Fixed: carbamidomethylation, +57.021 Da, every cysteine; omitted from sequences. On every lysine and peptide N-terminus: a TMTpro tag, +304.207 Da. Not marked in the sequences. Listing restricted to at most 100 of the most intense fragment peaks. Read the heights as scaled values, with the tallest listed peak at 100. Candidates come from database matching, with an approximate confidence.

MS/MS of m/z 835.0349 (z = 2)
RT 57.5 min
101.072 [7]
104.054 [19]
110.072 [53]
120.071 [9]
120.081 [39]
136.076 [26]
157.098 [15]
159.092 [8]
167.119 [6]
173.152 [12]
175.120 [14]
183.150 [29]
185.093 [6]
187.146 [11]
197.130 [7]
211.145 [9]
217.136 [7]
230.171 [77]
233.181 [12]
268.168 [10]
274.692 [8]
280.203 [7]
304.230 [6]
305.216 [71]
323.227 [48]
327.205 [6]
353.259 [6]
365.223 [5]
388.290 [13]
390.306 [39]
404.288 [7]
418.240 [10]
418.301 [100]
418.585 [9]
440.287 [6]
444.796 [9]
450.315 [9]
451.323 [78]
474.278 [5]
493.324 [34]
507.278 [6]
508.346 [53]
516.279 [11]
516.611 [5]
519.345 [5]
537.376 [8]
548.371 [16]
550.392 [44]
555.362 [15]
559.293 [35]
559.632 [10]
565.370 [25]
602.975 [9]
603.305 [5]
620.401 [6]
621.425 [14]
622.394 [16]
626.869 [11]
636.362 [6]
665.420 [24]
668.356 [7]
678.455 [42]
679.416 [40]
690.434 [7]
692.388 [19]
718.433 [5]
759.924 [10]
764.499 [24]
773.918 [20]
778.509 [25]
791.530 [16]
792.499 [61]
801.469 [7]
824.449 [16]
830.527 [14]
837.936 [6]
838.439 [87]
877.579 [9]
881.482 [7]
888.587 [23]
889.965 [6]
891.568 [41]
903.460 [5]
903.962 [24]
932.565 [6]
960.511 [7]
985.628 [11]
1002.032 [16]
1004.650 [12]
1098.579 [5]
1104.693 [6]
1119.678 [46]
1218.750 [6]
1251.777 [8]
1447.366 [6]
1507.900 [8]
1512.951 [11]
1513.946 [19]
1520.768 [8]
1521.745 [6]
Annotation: 120.081 (immonium F) | 305.216 (tag ion) | 327.205 (GGLV internal) | 390.306 (a(1)) | 418.301 (b(1)) | 451.323 (y(1)) | 537.376 (a(2)) | 550.392 (y(2)) | 565.370 (b(2)) | 622.394 (b(3)) | 665.420 (y(3)) | 679.416 (b(4)) | 764.499 (a(5)) | 778.509 (y(4)) | 792.499 (b(5)) | 877.579 (y(5)) | 891.568 (b(6)) | 1004.650 (b(7)) | 1104.693 (y(8)) | 1119.678 (b(8)) | 1218.750 (b(9)) | 1251.777 (y(9))
Likeliest peptide: LFGGLVLDVK
Assignment confidence: almost certain
Competing matches: none in contention
PTMs: only the fixed ones
Chemical formula: C67[13C]14H135N13[15N]4O19
Calculated mass: 1668.0471 Da
Share of listed intensity explained: 39%
Cleavages seen: 9 of 9
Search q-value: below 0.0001
Source protein: Electroneutral sodium bicarbonate exchanger 1 (Slc4a8, Q8JZR6)
Precursor neutral mass: 1668.055 Da
Residues the ladder does not order: none

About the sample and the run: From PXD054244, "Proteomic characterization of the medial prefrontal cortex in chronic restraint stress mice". The specimen is from Mus musculus. Sample conditions: material: medial prefrontal cortex. Protease for the digest: trypsin. Spectra from Orbitrap Fusion Lumos.